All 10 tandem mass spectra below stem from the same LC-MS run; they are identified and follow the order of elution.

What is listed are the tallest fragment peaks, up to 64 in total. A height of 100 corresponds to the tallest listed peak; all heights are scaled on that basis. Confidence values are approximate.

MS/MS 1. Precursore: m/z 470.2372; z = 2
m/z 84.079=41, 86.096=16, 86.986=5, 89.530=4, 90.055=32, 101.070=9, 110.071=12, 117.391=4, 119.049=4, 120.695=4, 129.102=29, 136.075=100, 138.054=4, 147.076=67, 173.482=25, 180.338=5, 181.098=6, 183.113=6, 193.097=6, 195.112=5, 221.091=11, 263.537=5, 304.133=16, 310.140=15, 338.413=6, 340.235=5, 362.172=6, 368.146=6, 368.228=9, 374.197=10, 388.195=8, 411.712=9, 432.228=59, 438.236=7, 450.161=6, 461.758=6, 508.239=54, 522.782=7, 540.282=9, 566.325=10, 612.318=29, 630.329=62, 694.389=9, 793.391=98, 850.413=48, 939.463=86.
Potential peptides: {"KM(+15.99)GVPTYGA": 0.95}
Theoretical neutral mass: 938.4532 Da
Matched intensity: 74%
Taxon: Homo sapiens
Observed mass: 938.460 Da
Fragment matches: [(90.055, "y1"), (136.075, "immonium Y"), (147.076, "y2"), (193.097, "internal YG-28"), (221.091, "internal YG"), (304.133, "internal M(+15.99)GV"), (310.140, "y3"), (362.172, "internal PTY"), (368.228, "b4-64"), (388.195, "b7-18^2"), (432.228, "b4"), (438.236, "precursor-64^2"), (508.239, "y5"), (566.325, "b6-64"), (612.318, "b6-18"), (630.329, "b6"), (793.391, "b7"), (850.413, "b8"), (939.463, "precursor")]

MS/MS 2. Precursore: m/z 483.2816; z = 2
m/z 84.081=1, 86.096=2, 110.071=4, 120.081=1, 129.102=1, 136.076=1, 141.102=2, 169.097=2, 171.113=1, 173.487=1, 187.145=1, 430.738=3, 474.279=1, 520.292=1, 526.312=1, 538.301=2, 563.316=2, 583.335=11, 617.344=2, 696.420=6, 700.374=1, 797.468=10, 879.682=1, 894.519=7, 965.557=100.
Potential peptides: {"APTLGHRTL": 0.99}
Theoretical neutral mass: 964.5454 Da
Matched intensity: 88%
Taxon: Homo sapiens
Observed mass: 964.549 Da
Fragment matches: [(86.096, "immonium L/I"), (110.071, "immonium H"), (141.102, "a2"), (169.097, "b2"), (474.279, "precursor-18^2"), (526.312, "y4"), (583.335, "y5"), (696.420, "y6"), (797.468, "y7"), (894.519, "y8"), (965.557, "precursor")]

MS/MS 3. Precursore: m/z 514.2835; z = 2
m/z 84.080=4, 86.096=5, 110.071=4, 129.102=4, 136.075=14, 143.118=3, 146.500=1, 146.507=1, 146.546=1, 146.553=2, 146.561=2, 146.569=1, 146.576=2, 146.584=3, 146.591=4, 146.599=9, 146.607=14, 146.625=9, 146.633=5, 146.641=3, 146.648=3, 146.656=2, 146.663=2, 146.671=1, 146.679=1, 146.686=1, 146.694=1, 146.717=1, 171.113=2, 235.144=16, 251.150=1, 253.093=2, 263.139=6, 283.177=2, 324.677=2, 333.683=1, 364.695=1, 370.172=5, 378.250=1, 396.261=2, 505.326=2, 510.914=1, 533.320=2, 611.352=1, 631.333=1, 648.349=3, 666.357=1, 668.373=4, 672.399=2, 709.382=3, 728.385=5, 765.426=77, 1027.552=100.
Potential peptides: {"YVPGKLHDV": 0.95}
Theoretical neutral mass: 1026.5498 Da
Matched intensity: 70%
Taxon: Homo sapiens
Observed mass: 1026.552 Da
Fragment matches: [(84.080, "immonium K-17"), (86.096, "immonium L/I"), (110.071, "immonium H"), (136.075, "immonium Y"), (235.144, "a2"), (263.139, "b2"), (283.177, "internal PGK"), (370.172, "y3"), (396.261, "internal PGKL"), (533.320, "internal PGKLH"), (611.352, "y5"), (648.349, "internal PGKLHD"), (668.373, "y6"), (765.426, "y7"), (1027.552, "precursor")]

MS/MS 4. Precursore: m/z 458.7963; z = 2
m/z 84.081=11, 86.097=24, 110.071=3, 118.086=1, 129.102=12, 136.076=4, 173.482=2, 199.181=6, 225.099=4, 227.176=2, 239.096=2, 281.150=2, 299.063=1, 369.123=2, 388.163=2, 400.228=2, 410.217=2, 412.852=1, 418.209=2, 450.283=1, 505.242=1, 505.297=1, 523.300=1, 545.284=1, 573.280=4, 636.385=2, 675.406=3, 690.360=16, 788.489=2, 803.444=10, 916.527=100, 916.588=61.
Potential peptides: {"KLGIKATSV": 0.85}
Theoretical neutral mass: 915.5753 Da
Matched intensity: 36%
Taxon: Homo sapiens
Observed mass: 915.578 Da
Fragment matches: [(84.081, "immonium K-17"), (86.097, "immonium L/I"), (118.086, "y1"), (450.283, "precursor-17^2"), (505.297, "y5"), (675.406, "y7"), (788.489, "y8"), (916.588, "precursor")]
Likely also present: ILGKSHYV (2+), giving b2 227.176, y2 281.150, y3 418.209, y4 505.242, b6 636.385, y6 690.360, y7 803.444

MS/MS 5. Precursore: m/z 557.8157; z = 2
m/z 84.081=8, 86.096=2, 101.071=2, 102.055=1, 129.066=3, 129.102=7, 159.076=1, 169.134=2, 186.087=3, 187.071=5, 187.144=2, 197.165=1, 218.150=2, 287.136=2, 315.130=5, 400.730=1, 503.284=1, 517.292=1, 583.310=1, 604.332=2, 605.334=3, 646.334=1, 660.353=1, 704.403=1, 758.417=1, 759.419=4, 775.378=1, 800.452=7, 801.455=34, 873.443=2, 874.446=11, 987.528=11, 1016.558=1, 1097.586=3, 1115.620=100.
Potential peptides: {"KIDLENRQV": 0.90}
Theoretical neutral mass: 1113.6142 Da
Matched intensity: 7%
Taxon: Homo sapiens
Observed mass: 1113.617 Da
Fragment matches: [(84.081, "immonium K-17"), (86.096, "immonium L/I"), (101.071, "immonium Q"), (102.055, "immonium E"), (758.417, "y6"), (873.443, "y7")]

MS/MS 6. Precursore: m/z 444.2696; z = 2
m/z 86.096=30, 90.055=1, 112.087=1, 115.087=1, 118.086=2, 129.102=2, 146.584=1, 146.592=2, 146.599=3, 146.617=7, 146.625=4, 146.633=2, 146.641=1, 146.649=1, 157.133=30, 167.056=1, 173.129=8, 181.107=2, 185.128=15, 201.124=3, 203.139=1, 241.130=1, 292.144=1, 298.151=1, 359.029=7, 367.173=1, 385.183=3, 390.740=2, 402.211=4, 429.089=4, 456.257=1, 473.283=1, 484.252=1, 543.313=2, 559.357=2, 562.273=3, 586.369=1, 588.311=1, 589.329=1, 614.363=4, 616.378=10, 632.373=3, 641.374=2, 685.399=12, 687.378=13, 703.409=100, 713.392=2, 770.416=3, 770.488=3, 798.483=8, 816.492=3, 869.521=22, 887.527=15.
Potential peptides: {"ALSGTRVLA": 0.98}
Theoretical neutral mass: 886.5236 Da
Matched intensity: 70%
Taxon: Homo sapiens
Observed mass: 886.525 Da
Fragment matches: [(86.096, "immonium L/I"), (90.055, "y1"), (112.087, "immonium R-17"), (157.133, "a2"), (173.129, "internal LS-28"), (185.128, "b2"), (201.124, "internal LS"), (203.139, "y2"), (390.740, "b8-18^2"), (402.211, "internal SGTR"), (559.357, "y5"), (616.378, "y6"), (685.399, "b7"), (703.409, "y7"), (770.488, "a8"), (798.483, "b8"), (816.492, "y8"), (887.527, "precursor")]

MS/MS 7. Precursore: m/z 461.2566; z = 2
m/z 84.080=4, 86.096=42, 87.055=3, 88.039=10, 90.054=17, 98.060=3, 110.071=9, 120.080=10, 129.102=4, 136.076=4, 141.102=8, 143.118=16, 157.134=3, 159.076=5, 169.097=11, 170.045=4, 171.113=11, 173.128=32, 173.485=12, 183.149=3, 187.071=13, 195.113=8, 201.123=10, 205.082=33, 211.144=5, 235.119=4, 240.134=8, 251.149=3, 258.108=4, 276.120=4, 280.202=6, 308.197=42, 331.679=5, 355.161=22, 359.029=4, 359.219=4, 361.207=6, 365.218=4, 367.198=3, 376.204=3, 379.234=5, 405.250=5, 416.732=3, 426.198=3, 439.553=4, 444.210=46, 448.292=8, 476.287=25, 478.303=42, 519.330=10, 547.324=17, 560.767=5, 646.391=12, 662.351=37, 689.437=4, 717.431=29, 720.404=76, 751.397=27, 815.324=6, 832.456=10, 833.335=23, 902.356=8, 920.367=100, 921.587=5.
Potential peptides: {"VAPPLPAADA": 0.99}
Theoretical neutral mass: 920.4967 Da
Matched intensity: 49%
Taxon: Homo sapiens
Observed mass: 920.499 Da
Fragment matches: [(86.096, "immonium L/I"), (88.039, "immonium D"), (90.054, "y1"), (143.118, "a2"), (171.113, "b2"), (187.071, "y2-18"), (205.082, "y2"), (240.134, "internal PAA"), (258.108, "y3-18"), (276.120, "y3"), (308.197, "internal PPL"), (355.161, "internal PAAD"), (365.218, "b4"), (379.234, "internal APPL"), (405.250, "internal PPLP"), (426.198, "y5-18"), (444.210, "y5"), (476.287, "internal PPLPA"), (478.303, "b5"), (547.324, "internal PPLPAA"), (646.391, "b7"), (689.437, "a8"), (717.431, "b8"), (751.397, "y8"), (832.456, "b9")]

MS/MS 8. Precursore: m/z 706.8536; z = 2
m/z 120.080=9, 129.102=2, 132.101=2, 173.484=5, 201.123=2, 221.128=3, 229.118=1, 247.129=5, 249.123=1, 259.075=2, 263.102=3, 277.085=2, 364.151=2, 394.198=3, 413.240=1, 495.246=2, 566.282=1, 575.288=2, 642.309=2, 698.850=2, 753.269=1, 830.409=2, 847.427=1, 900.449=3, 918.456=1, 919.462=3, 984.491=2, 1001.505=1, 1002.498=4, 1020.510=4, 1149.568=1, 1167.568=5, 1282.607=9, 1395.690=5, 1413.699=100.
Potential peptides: {"EM(+15.99)IKSELATFDL": 0.99}
Theoretical neutral mass: 1411.6905 Da
Matched intensity: 19%
Taxon: Homo sapiens
Observed mass: 1411.693 Da
Fragment matches: [(120.080, "immonium F"), (132.101, "y1"), (229.118, "y2-18"), (247.129, "y2"), (259.075, "b2-18"), (277.085, "b2"), (364.151, "internal TFD"), (394.198, "y3"), (495.246, "y4"), (566.282, "y5"), (847.427, "b7"), (900.449, "b8-18"), (918.456, "b8"), (1001.505, "b9-18")]

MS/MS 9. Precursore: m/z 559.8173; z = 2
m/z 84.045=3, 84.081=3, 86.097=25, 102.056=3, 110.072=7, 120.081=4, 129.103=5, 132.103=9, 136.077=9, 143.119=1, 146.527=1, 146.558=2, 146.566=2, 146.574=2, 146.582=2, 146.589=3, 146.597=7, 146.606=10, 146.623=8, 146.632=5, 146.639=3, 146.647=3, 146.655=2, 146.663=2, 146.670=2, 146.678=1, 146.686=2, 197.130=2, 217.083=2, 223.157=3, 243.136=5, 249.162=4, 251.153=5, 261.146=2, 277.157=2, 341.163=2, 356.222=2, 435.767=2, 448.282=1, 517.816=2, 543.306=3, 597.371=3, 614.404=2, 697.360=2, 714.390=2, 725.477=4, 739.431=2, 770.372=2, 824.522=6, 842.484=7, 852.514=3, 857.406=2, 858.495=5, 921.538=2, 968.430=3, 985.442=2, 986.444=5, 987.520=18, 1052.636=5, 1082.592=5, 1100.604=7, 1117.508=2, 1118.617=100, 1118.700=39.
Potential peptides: {"YLKPGWIEL": 0.95}
Theoretical neutral mass: 1117.6172 Da
Matched intensity: 21%
Taxon: Homo sapiens
Observed mass: 1117.620 Da
Fragment matches: [(84.045, "immonium E-18"), (84.081, "immonium K-17"), (86.097, "immonium L/I"), (102.056, "immonium E"), (132.103, "y1"), (136.077, "immonium Y"), (243.136, "y2-18"), (249.162, "a2"), (261.146, "y2"), (277.157, "b2"), (341.163, "internal PGW"), (356.222, "y3-18"), (714.390, "y6"), (842.484, "y7"), (858.495, "b7")]

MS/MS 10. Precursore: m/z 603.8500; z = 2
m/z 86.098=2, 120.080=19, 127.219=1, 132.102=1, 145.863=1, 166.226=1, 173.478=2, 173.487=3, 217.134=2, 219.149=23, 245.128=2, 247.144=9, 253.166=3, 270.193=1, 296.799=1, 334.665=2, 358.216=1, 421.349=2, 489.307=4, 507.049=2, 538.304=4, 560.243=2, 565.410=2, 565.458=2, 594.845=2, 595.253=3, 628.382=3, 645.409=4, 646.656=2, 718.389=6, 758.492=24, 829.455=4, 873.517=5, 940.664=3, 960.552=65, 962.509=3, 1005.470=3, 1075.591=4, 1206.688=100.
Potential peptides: {"FVSDLRPFLL": 0.99}
Theoretical neutral mass: 1205.6808 Da
Matched intensity: 88%
Taxon: Homo sapiens
Observed mass: 1205.685 Da
Fragment matches: [(86.098, "immonium L/I"), (120.080, "immonium F"), (132.102, "y1"), (217.134, "internal PF-28"), (219.149, "a2"), (245.128, "internal PF"), (247.144, "b2"), (270.193, "internal LR"), (489.307, "y4"), (538.304, "b9^2"), (594.845, "precursor-18^2"), (628.382, "y5-17"), (645.409, "y5"), (718.389, "b6"), (758.492, "y6"), (873.517, "y7"), (960.552, "y8"), (962.509, "b8"), (1075.591, "b9"), (1206.688, "precursor")]

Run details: Biological source: Homo sapiens. Digestion enzyme: none used. The spectra were recorded on Orbitrap Fusion.